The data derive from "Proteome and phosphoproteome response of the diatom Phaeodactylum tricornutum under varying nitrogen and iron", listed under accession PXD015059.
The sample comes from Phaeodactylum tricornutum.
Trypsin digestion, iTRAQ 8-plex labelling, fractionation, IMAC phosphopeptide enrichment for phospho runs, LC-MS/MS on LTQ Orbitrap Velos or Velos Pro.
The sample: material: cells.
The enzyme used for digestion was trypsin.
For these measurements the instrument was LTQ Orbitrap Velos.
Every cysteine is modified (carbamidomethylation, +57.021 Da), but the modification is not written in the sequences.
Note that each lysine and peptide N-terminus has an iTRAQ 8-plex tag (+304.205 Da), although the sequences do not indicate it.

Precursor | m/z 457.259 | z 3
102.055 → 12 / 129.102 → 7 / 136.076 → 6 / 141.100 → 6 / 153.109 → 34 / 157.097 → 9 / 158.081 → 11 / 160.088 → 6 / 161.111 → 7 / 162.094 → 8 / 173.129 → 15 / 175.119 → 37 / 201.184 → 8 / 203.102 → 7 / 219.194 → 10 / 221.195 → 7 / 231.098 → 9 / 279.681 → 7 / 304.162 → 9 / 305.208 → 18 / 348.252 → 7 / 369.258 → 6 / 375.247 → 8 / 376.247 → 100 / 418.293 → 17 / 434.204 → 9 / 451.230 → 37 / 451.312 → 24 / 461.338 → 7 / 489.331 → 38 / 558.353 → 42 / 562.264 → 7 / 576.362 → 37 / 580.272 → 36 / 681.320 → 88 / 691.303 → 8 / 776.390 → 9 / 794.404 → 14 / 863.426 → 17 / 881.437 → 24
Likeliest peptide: ALSLTEFER
Probability: 99%
Modified residues: only the fixed ones | Chemical formula: C54[13C]7H100N15[15N]O19 | Calculated monoisotopic mass: 1368.7556 Da | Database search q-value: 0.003 | Protein: Uncharacterized protein (PHATRDRAFT_42505, B7FRI6) | Protein's organism: Phaeodactylum tricornutum | Order taken from the database: none
Peak labels:
175.119  y(1)
304.162  y(2)
451.230  y(3)
580.272  y(4)
681.320  y(5)
794.404  y(6)
881.437  y(7)
376.247  b(1)
489.331  b(2)
576.362  b(3)
434.204  y(3)-NH3
562.264  y(4)-H2O
776.390  y(6)-H2O
863.426  y(7)-H2O
558.353  b(3)-H2O
348.252  a(1)
461.338  a(2)
203.102  int(TE-CO)
231.098  int(TE)
102.055  imm E